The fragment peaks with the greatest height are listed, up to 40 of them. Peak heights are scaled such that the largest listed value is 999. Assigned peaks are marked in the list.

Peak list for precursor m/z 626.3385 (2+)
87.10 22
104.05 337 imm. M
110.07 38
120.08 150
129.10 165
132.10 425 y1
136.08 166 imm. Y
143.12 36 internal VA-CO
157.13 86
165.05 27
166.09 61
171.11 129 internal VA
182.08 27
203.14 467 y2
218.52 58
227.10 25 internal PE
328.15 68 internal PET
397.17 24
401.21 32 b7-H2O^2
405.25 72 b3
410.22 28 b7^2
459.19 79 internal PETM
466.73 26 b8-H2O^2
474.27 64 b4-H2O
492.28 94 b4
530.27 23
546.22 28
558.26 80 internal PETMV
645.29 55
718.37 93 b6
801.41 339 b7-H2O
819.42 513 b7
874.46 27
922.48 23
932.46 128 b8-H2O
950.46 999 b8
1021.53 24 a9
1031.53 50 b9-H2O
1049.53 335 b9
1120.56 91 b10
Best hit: KYISPETMVAL, probability 0.99
Chemical formula: C57H94N12O17S; Calculated monoisotopic mass: 1250.6581 Da; Source protein: M-phase inducer phosphatase 2 (CDC25B, P30305); Location: 413-423; Taxon: Homo sapiens; Residues whose order the peaks leave open: K1-I3, P5-E6

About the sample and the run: Sample species: Homo sapiens. Sample conditions: extract: MHC class I immunoprecipitated peptides. Undigested sample; no protease applied. Instrument used: orbitrap.